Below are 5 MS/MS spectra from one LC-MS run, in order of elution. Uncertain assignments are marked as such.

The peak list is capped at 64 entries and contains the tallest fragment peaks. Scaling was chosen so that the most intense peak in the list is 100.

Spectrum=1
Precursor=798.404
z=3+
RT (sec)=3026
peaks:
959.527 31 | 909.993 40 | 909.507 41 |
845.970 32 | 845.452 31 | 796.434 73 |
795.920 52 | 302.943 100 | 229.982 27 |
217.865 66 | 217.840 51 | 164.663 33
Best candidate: SGSDEVQ[+0.9840]VGQQRTFISPIKC[+57.0215]R (unlikely, 20%); else SGSDEVQVGQQ[+0.9840]RTFISPIKC[+57.0215]R (unlikely, 15%); else SGSDEVQVGQ[+0.9840]QRTFISPIKC[+57.0215]R (unlikely, 15%); else SGSDEVQVGQQRTFISPIKC[+57.0215]R as its M+1 isotope (unlikely, 5%)
Explained peaks, taking the likeliest candidate: y13++ at 795.92, y14++ +V at 845.45, y15++ +Q[+0.9840] at 909.99, y16++ +V at 959.53

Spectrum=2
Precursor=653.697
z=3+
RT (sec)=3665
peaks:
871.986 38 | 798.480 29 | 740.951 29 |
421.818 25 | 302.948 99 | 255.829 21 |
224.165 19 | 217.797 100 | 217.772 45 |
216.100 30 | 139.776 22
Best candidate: TNFDNDIALVRLKDPVK as its M+1 isotope (possible, 60%)
Explained peaks: y13++ at 740.95, y15++ +FD at 871.99, b2 +TN at 216.10

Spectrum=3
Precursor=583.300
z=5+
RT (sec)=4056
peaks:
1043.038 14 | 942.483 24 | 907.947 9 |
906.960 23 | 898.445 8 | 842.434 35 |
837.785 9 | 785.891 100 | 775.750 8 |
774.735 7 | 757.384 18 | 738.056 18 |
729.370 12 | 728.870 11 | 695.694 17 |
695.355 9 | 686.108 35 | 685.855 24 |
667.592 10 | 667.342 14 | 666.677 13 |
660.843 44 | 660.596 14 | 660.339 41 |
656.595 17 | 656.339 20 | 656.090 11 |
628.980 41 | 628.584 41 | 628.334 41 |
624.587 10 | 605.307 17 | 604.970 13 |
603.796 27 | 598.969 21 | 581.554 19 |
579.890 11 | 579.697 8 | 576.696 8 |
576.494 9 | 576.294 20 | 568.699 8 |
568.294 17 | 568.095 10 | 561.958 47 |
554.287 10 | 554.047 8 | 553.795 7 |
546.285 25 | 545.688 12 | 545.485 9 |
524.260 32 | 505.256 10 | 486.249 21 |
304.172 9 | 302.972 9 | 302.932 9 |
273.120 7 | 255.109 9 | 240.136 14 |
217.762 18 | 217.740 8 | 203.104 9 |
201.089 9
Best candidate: GNTEGLQKSLAELGGHLDQQVEEFRR as its M+1 isotope (confident, 99%)
Bond coverage: 13 of 25
Explained peaks: y4++ at 304.17, y8++ at 546.29, y9++ +D at 603.80, y10++ +L at 660.34, y11++ +H at 728.87, y11+++ at 486.25, y12++ +G at 757.38, y12+++ at 505.26, y13++ +G at 785.89, y13+++ at 524.26, y14++ +L at 842.43, y14+++ at 561.96, y15++ +E at 906.96, y15+++ at 604.97, y16++ +A at 942.48, y18+++ +SL at 695.36, y19+++ +K at 738.06, b3 +GNT at 273.12, y15-NH3++ at 898.45, b3-H2O at 255.11, precursor-NH3^5 at 579.70, int. AE at 201.09, y15+++ isotope at 605.31, y10++ isotope at 660.84, y18+++ isotope at 695.69, y11++ isotope at 729.37

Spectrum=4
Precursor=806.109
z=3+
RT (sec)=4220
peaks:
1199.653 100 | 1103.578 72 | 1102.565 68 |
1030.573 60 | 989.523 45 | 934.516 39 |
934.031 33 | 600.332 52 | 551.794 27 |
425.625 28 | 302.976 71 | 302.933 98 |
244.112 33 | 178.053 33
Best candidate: KFIC[+57.0215]PLTGLWPINTLKC[+57.0215]TPR as its M+1 isotope (possible, 60%)
Explained peaks: y8 at 989.52, y10 +PI at 1199.65, y10++ at 600.33, y16++ at 934.03, b9 at 1030.57

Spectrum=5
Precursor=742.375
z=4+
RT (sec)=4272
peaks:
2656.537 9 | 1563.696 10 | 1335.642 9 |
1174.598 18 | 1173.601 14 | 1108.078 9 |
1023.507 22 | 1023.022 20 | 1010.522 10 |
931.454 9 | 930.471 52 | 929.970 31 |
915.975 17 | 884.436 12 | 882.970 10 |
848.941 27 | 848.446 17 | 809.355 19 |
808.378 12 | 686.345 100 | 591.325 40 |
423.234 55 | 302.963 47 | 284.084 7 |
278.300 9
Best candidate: RVDTVDPPYPRSIAQYWLGC[+57.0215]PAPGHL as its M+1 isotope (probable, 90%)
Bond coverage: 8 of 25
Explained peaks: y4 at 423.23, y6 +PA at 591.33, y8 +GC[+57.0215] at 808.38, b6 at 686.35, b15++ at 848.45, b16++ +Y at 929.97, b17++ +W at 1023.02, b19++ +LG at 1108.08, b15++ isotope at 848.94, b16++ isotope at 930.47

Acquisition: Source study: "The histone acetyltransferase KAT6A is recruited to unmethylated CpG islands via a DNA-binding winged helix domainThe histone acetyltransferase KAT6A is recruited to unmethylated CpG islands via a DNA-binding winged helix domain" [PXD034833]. Species: Homo sapiens. Experimental condition: strain: HEK293; material: cells; extract: FLAG immunoprecipitation. Peptides were produced with trypsin as the protease. These are HCD spectra acquired on Q Exactive HF.